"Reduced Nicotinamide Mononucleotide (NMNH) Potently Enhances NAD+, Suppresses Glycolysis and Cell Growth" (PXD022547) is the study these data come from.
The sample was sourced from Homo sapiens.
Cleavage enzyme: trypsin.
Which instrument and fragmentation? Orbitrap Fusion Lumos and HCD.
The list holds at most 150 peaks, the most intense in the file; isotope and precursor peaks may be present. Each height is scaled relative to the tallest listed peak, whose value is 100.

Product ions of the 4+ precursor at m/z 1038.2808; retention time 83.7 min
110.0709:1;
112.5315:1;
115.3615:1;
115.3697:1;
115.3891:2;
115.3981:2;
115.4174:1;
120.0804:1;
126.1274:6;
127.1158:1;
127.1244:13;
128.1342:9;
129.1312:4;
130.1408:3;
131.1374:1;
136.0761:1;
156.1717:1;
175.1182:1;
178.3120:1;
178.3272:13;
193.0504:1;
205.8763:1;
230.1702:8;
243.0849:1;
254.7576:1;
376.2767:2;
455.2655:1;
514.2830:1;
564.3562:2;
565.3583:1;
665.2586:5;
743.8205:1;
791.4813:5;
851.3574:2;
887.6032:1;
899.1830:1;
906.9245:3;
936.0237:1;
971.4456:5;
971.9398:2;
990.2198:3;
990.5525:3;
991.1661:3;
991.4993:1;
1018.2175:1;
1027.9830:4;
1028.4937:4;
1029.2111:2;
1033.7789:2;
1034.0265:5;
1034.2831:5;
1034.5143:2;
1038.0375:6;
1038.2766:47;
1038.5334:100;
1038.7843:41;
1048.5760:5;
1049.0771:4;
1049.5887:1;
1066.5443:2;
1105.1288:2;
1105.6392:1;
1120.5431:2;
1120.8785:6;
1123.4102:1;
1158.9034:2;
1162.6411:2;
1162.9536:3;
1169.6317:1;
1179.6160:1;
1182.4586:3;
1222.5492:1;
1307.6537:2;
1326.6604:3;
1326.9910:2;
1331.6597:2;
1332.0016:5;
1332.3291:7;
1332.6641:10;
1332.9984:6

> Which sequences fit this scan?
[+229.1629]-C[+57.0215]C[+57.0215]DSVSEDC[+57.0215]IK[+229.1629]ELPEYAVK[+229.1629]LC[+57.0215]DNLSTK[+229.1629]
Certainty: 99%
Alternative assignments: none in contention

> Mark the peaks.
126.1274 reporter ion, 127.1244 reporter ion, 128.1342 reporter ion, 129.1312 reporter ion, 130.1408 reporter ion, 131.1374 reporter ion, 136.0761 immonium Y, 230.1702 tag ion, 376.2767 y1, 564.3562 y3, 565.3583 y3+i, 665.2586 b3, 791.4813 y5, 851.3574 b5, 899.1830 y17^3, 906.9245 b11^2, 971.4456 b12^2, 971.9398 b12^2+i, 990.2198 y19^3, 990.5525 y19^3+i, 991.1661 b19^3, 991.4993 b19^3+i, 1027.9830 b13^2, 1028.4937 b13^2+i, 1033.7789 precursor-H2O^4, 1034.0265 precursor-NH3^4, 1034.2831 precursor-NH3^4+i, 1038.2766 precursor^4, 1038.5334 precursor^4+i, 1038.7843 precursor^4+2i, 1048.5760 y14^2, 1049.0771 y14^2+i, 1066.5443 y7, 1105.1288 y15^2, 1105.6392 y15^2+i, 1120.5431 b22^3, 1120.8785 b22^3+i, 1169.6317 y16^2, 1179.6160 y8, 1182.4586 b8, 1222.5492 b16^2